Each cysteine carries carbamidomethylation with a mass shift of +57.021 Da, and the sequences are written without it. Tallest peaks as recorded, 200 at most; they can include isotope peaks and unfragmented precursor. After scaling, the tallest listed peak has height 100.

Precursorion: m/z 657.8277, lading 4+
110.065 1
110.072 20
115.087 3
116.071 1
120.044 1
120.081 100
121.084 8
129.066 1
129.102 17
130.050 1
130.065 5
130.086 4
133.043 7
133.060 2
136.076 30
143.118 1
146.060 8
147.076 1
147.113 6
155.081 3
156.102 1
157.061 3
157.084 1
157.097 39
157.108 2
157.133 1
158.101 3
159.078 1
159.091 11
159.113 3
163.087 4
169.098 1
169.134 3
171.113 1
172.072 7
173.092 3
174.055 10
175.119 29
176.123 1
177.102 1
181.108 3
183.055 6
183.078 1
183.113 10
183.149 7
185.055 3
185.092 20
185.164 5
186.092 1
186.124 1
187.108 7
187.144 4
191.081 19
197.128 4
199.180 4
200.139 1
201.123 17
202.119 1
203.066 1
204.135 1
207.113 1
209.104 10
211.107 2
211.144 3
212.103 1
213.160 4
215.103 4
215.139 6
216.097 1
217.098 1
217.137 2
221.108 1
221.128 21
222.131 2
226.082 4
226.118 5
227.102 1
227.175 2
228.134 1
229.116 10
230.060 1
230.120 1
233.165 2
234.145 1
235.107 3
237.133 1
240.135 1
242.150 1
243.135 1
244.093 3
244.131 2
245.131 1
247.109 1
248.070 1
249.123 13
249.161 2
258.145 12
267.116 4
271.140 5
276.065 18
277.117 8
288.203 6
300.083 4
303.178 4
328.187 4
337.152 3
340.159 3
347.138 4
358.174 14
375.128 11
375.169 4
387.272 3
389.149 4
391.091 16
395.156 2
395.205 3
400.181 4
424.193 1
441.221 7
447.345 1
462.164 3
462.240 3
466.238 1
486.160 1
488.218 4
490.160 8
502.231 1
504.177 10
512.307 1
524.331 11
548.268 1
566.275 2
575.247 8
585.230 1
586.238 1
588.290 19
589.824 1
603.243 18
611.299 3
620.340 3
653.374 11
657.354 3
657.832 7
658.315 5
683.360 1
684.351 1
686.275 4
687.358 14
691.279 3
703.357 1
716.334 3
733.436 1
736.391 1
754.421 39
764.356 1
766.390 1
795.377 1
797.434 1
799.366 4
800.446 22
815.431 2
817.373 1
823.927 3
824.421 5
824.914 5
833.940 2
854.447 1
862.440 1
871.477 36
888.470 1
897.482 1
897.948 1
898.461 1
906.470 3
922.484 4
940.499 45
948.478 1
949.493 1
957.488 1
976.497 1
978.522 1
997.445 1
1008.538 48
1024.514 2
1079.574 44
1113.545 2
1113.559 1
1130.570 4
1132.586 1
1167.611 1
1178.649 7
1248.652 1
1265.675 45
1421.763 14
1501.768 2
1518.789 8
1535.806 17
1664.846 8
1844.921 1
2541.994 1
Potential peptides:
#1 LDCDVITFENGVSVAHALVFHER	0.99
Modifications: only the fixed ones | Molecular formula: C116H178N32O36S | Explained intensity: 65% | Source protein: RING finger protein 17 (LOC118269664, A0A9R0D5I7) | Location: 669-691 | Precursor neutral mass: 2627.282 Da | Order not shown by the fragments: L1-D2, G11-V12, H21-E22
Ion assignments:
110.072 imm H
120.081 imm F
121.084 imm F isotope
129.102 GV-CO internal
133.043 imm C(cam)
143.118 VA-CO internal
157.097 GV internal
157.108 y1-H2O
158.101 GV internal isotope
159.113 VS-CO internal
169.098 VS-H2O internal
171.113 VA internal
172.072 NG internal
175.119 y1
176.123 y1 isotope
181.108 AH-CO internal
185.164 VI-CO internal
187.108 VS internal
187.144 IT-CO internal
197.128 IT-H2O internal
201.123 a2
209.104 AH internal
211.107 b2-H2O
213.160 VI internal
215.103 DV internal
215.139 IT internal
216.097 EN-CO internal
221.128 TF-CO internal
222.131 TF-CO internal isotope
226.082 EN-H2O internal
226.118 GVS-H2O internal
229.116 b2
230.120 b2 isotope
240.135 SVA-H2O internal
244.093 EN internal
244.131 GVS internal
248.070 DC-CO internal
249.123 TF internal
258.145 SVA internal
271.140 NGV internal
276.065 DC internal
277.117 FE internal
328.187 DVI internal
358.174 NGVS internal
389.149 b3
391.091 DCD internal
395.205 SVAH internal
400.181 ENGV internal
424.193 y3-NH3
441.221 y3
486.160 b4-H2O
488.218 CDVI internal
490.160 DCDV internal
504.177 b4
575.247 a5
585.230 b5-H2O
588.290 y4
589.824 y10++
603.243 b5
657.832 p++++
687.358 y5
716.334 b6
799.366 b7-H2O
800.446 y6
817.373 b7
823.927 y15-H2O++
824.421 y15-NH3++
854.447 y7-NH3
871.477 y7
897.948 y16-NH3++
906.470 y16++
948.478 y17-NH3++
1008.538 y8
1079.574 y9
1178.649 y10
1248.652 y11-NH3
1265.675 y11
1421.763 y13
1518.789 y14-NH3
1535.806 y14
1664.846 y15

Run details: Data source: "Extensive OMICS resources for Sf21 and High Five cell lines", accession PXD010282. Organisms in this study: Spodoptera frugiperda and Trichoplusia ni. Conditions of this sample: strain: Sf21; material: cells; extract: tryptic peptides, high pH reversed-phase prefractionated; method: MaxQuant Andromeda peak list, HCD FTMS. The proteins underwent trypsin digestion. Fragments with a clear isotope pattern were recalculated as singly charged ions.